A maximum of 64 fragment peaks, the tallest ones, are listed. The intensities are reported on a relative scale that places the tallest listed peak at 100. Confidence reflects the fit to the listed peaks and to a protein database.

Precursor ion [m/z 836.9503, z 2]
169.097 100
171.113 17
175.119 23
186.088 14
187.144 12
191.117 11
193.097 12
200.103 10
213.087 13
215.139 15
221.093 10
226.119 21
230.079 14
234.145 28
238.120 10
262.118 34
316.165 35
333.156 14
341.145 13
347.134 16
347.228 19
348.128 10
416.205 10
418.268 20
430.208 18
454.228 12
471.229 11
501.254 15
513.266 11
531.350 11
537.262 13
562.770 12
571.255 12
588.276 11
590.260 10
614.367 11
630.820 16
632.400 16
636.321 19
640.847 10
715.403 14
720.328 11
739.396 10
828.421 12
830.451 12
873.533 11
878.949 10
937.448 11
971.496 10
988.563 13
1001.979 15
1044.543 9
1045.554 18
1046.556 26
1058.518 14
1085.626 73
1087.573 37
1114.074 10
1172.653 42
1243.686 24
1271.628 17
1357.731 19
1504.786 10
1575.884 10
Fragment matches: [(234.145, "y2+ +SK"), (347.228, "y3+ +L"), (418.268, "y4+ +A"), (531.350, "y5+ +L"), (632.400, "y6+ +T"), (873.533, "y8+ +QL"), (988.563, "y9+ +D"), (1085.626, "y10+ +P"), (1172.653, "y11+ +S"), (1243.686, "y12+ +A"), (1357.731, "y13+ +N"), (1504.786, "y14+ +F"), (169.097, "b2+ +PA"), (316.165, "b3+ +F"), (430.208, "b4+ +N"), (501.254, "b5+ +A"), (588.276, "b6+ +S"), (571.255, "b6-NH3+"), (828.421, "precursor-NH3++"), (186.088, "int NA"), (187.144, "int LT-CO"), (213.087, "int PD"), (215.139, "int LT"), (262.118, "int FN"), (333.156, "int AFN"), (341.145, "int PDQ"), (454.228, "int PDQL")]
Rank 1: PAFNASPDQLTLALSK
Chance of being right: 99%
Other possibilities: nothing close
Modifications: none | Elemental formula: C75H121N19O24 | Error: +1.7 ppm | Explained intensity: 55% | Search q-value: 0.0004 | Protein's organism: Cupriavidus metallidurans

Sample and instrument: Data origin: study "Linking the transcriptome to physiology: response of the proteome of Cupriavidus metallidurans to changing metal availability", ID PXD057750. The origin of the sample is Cupriavidus metallidurans CH34. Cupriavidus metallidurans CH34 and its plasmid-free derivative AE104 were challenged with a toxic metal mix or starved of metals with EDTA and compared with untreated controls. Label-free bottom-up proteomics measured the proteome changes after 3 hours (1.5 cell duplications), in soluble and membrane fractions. Recorded for this sample: medium: Tris-buffered mineral salt medium with sodium gluconate. The proteins had been digested by trypsin. Run on Orbitrap Exploris 480, fragmented with HCD.